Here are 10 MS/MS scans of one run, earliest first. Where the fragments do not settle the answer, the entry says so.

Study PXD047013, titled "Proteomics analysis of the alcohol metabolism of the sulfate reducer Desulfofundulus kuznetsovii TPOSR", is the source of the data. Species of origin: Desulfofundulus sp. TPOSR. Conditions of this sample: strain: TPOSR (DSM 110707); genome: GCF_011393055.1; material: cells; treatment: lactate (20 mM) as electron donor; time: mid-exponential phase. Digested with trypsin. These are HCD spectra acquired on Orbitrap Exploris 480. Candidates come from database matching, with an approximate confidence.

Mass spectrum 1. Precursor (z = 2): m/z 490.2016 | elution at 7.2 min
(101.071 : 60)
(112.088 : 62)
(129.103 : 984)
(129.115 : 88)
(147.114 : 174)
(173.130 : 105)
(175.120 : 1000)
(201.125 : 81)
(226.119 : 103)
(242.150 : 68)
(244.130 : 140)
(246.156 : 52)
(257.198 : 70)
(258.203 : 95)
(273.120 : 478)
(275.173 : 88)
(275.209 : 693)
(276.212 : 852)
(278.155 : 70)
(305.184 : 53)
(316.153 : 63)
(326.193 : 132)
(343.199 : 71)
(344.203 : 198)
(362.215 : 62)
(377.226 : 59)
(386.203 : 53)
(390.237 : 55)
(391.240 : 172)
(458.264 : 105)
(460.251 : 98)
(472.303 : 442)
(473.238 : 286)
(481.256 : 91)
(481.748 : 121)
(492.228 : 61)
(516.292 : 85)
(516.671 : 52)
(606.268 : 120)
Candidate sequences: no reliable match

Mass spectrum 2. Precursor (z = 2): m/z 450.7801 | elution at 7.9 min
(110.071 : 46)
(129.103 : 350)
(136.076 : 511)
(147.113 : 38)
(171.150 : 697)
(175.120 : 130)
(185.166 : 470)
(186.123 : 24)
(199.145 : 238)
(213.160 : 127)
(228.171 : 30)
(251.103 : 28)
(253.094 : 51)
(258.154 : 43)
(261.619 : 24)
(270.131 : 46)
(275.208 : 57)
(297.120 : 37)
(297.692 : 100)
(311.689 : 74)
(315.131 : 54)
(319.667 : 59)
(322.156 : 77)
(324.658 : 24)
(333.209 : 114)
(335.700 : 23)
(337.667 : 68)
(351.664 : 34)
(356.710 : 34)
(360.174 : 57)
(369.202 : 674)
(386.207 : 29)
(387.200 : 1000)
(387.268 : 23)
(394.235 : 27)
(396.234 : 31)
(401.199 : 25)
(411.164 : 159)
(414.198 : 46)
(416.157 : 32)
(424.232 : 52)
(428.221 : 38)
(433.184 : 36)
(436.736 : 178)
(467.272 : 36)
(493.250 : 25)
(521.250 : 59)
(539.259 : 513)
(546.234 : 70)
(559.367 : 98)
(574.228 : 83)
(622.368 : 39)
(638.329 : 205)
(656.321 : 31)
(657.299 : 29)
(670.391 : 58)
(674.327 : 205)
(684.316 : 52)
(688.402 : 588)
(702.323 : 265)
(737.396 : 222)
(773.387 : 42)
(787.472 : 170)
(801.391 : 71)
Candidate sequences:
1. LVEANVKK [leaning]
Peak annotations: 129.103 is y1-H2O, 147.113 is y1, 185.166 is a2, 213.160 is b2, 275.208 is y2, 335.700 is y6-H2O^2+, 394.235 is y7^2+, 559.367 is y5, 670.391 is y6-H2O, 688.402 is y6, 787.472 is y7

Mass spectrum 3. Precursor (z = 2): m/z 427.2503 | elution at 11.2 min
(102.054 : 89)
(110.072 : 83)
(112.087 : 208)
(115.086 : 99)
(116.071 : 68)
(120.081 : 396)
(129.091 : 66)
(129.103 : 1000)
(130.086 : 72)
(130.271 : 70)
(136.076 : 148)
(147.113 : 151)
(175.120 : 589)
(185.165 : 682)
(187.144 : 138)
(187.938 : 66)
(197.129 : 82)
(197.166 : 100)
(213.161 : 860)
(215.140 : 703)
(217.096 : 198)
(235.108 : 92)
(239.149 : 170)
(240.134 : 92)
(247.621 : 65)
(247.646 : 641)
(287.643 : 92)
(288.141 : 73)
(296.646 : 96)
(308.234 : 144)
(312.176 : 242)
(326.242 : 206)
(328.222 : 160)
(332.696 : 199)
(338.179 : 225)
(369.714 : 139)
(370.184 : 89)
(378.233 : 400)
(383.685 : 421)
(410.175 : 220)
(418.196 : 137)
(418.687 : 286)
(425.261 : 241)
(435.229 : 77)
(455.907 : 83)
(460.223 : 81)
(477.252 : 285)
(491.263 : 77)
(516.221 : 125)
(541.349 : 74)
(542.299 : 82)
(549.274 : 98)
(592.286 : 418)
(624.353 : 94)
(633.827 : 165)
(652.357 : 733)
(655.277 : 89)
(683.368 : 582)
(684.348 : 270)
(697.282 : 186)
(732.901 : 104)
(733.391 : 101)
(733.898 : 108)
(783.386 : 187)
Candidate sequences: no peptide assigned

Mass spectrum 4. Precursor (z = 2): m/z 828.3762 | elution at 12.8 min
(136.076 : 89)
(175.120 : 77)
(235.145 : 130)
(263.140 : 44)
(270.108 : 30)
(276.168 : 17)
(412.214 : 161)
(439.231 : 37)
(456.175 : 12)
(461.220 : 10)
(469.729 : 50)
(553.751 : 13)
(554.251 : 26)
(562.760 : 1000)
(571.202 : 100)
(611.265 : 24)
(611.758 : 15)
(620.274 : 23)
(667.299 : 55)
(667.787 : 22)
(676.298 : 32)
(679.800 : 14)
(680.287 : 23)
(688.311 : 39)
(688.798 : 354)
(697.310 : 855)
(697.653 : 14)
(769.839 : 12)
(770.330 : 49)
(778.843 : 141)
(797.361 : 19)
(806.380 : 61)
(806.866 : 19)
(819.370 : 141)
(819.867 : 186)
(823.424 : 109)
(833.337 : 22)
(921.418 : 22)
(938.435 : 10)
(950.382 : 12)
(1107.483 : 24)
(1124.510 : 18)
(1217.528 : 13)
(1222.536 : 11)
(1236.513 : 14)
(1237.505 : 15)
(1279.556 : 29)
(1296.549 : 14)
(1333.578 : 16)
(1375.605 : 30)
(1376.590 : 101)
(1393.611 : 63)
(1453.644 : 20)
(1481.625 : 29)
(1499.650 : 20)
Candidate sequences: no peptide assigned

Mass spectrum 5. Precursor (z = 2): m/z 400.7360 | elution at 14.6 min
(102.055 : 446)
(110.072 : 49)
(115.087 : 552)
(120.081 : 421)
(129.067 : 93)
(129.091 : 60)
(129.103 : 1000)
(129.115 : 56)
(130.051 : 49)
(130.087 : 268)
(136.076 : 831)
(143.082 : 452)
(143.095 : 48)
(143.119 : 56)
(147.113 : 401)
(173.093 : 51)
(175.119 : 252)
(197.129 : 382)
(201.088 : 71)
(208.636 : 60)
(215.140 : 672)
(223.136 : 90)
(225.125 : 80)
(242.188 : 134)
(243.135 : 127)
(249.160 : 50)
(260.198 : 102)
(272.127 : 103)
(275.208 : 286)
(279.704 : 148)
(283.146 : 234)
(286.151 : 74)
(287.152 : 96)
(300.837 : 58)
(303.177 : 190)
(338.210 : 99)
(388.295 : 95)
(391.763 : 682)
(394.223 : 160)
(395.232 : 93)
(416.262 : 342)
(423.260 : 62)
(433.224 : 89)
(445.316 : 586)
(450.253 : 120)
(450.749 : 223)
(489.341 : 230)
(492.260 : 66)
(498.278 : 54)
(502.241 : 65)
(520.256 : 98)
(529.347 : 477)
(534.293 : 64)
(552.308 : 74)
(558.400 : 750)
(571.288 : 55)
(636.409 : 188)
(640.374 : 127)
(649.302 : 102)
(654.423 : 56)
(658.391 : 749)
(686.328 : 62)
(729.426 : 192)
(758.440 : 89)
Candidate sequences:
1. AAELLQR [fairly confident]
Monoisotopic mass: 799.4552 Da
Order not fixed by the main ion series: none
Peak annotations: 102.055 is imm. E, 115.087 is a2, 129.115 is imm. R, 143.082 is b2, 175.119 is y1, 272.127 is b3, 286.151 is y2-NH3, 303.177 is y2, 416.262 is y3, 529.347 is y4, 640.374 is y5-H2O, 658.391 is y5, 729.426 is y6

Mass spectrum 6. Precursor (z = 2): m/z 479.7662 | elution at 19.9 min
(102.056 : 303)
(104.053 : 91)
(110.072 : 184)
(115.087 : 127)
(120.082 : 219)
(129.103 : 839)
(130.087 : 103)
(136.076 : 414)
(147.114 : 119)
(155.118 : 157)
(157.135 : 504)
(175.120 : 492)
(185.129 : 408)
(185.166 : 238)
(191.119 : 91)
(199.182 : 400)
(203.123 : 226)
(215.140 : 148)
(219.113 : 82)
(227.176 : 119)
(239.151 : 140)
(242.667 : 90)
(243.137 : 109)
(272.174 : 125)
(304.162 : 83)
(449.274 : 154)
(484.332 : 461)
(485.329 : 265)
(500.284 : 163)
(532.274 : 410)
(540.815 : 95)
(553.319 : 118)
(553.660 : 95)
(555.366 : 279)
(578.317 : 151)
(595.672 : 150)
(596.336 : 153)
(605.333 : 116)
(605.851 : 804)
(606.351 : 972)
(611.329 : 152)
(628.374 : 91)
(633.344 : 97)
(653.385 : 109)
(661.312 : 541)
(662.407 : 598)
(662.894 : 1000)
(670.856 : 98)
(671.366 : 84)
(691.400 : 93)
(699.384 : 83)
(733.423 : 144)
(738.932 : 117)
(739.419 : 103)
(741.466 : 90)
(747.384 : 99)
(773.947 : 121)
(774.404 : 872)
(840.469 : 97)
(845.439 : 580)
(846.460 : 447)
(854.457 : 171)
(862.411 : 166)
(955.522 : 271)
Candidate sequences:
1. IALEVEER [fairly confident]
2. IALEQAGEK [doubtful]
Monoisotopic mass: 957.5131 Da
Order not fixed by the main ion series: V5-E6
Peak annotations under the best match: 102.056 is imm. E, 157.135 is a2, 175.120 is y1, 185.129 is b2, 304.162 is y2, 532.274 is y4, 661.312 is y5, 774.404 is y6, 845.439 is y7

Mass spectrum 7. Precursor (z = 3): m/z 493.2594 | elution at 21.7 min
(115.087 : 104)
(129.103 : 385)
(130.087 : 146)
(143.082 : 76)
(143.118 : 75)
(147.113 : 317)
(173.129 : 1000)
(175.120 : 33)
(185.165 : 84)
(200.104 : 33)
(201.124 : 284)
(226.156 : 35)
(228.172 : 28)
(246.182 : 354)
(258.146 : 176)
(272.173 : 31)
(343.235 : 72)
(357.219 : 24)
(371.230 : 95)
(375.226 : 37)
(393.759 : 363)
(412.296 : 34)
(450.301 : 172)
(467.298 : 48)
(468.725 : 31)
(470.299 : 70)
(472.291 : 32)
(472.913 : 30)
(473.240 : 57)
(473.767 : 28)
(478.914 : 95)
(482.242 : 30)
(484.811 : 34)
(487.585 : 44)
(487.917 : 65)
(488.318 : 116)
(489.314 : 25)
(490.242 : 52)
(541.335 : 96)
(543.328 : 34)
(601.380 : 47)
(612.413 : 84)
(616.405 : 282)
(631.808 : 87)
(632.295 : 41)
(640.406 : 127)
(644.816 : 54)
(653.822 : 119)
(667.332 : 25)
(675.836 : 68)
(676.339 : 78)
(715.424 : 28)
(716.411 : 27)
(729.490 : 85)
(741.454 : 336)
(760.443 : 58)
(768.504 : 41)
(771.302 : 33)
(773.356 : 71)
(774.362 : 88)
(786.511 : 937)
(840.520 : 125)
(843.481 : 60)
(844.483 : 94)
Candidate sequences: no confident match

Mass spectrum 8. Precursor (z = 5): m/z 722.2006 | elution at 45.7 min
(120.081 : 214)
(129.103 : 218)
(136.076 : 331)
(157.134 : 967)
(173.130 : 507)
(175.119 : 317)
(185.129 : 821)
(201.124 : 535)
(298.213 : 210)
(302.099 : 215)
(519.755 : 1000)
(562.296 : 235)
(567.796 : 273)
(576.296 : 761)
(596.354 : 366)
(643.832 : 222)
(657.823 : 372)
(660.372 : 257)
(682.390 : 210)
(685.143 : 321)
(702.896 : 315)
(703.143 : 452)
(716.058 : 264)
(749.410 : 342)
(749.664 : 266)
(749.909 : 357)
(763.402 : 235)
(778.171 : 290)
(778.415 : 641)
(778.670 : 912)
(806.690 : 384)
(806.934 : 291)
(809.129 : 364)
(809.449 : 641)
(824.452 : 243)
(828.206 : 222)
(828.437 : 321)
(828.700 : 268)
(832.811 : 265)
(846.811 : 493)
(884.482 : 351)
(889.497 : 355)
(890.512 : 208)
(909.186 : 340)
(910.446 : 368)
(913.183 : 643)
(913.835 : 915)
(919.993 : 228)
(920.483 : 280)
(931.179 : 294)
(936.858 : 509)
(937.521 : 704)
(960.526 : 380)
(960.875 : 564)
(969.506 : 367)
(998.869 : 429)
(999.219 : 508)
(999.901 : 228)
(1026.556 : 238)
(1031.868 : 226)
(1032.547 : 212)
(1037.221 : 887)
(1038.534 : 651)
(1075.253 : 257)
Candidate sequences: unknown

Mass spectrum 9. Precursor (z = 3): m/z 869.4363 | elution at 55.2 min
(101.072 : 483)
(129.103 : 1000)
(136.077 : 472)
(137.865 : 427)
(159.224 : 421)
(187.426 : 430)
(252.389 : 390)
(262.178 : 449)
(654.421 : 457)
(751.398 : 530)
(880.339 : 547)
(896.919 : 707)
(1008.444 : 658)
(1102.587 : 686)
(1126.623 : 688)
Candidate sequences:
1. KIEVAISAGADAIMDLSTGGDIDGMR [tentative]
Peak annotations: 654.421 is b6, 1008.444 is y10, 1126.623 is b12

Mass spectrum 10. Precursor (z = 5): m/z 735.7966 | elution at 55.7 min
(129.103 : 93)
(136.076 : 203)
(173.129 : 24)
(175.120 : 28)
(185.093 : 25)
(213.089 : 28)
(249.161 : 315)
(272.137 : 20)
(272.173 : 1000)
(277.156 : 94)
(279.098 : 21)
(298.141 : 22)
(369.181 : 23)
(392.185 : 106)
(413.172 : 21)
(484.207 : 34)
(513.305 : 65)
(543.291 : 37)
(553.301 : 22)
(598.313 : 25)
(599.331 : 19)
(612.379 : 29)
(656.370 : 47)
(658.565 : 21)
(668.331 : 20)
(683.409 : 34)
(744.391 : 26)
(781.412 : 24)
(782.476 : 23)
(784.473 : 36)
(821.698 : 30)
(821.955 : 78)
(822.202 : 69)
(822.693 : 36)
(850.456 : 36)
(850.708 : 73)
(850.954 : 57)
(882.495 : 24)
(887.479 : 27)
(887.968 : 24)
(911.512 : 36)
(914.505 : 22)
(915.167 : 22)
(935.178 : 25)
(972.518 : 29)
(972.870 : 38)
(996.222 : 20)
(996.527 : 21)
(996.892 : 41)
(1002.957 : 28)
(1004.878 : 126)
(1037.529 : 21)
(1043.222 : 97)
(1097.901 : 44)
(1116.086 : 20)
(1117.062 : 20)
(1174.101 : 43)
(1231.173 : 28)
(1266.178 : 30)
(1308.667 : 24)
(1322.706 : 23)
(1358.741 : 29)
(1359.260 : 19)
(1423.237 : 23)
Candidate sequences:
1. LYDPAEALALVKEMASAKFDETVEVAVKLGVDPR [fairly confident]
Monoisotopic mass: 3673.9277 Da
Order not fixed by the main ion series: L1-Y2, P4-E6, A7-K18, F19-V27, G30-D32
Peak annotations: 136.076 is imm. Y, 175.120 is y1, 185.093 is internal-DP-CO, 213.089 is internal-DP, 249.161 is a2, 272.173 is y2, 277.156 is b2, 279.098 is internal-YD, 298.141 is internal-PAE, 369.181 is internal-PAEA, 392.185 is b3, 413.172 is internal-DPAE, 543.291 is y5, 553.301 is internal-PAEALA, 656.370 is y6, 784.473 is y7, 887.479 is y16^2+, 996.222 is y28^3+